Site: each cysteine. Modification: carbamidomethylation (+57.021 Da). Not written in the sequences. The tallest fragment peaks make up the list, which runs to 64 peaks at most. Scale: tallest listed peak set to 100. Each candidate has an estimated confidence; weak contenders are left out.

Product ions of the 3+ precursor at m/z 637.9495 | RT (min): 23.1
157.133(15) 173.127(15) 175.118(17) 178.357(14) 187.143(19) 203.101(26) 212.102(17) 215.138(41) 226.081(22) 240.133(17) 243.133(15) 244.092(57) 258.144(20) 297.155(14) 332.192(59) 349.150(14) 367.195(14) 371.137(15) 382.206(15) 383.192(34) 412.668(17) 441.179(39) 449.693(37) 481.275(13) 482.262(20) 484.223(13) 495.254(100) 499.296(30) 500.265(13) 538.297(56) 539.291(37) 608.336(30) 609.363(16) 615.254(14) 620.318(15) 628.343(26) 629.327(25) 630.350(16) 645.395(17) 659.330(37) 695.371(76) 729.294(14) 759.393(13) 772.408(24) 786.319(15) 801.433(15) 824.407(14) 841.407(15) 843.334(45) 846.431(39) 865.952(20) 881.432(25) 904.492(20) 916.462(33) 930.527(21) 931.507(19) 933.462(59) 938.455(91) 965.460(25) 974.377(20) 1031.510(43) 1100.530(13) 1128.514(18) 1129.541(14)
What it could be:
#1 GGDFTHGNGMGGESIYGQK | confident
Formula: C80H118N24O29S
Calculated monoisotopic mass: 1910.8217 Da
Explained intensity: 35%
Bonds covered: 10 of 18
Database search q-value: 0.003
Precursor neutral mass: 1910.827 Da
Cleavage: one end was not made by the enzyme
Assignments:
| m/z | ion |
|---|---|
| 226.081 | GGE-18 internal |
| 244.092 | GGE internal |
| 258.144 | y2-17 |
| 332.192 | y3 |
| 349.150 | YGQ internal |
| 495.254 | y4 |
| 608.336 | y5 |
| 615.254 | b6 |
| 695.371 | y6 |
| 786.319 | b8 |
| 824.407 | y7 |
| 843.334 | b9 |
| 881.432 | y8 |
| 938.455 | y9 |
| 974.377 | b10 |

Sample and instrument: organism=Arabidopsis thaliana. Experimental condition: material: whole seedlings; time: 11 days old. Digestion enzyme: trypsin. Data were collected with HCD fragmentation on Orbitrap Fusion Lumos.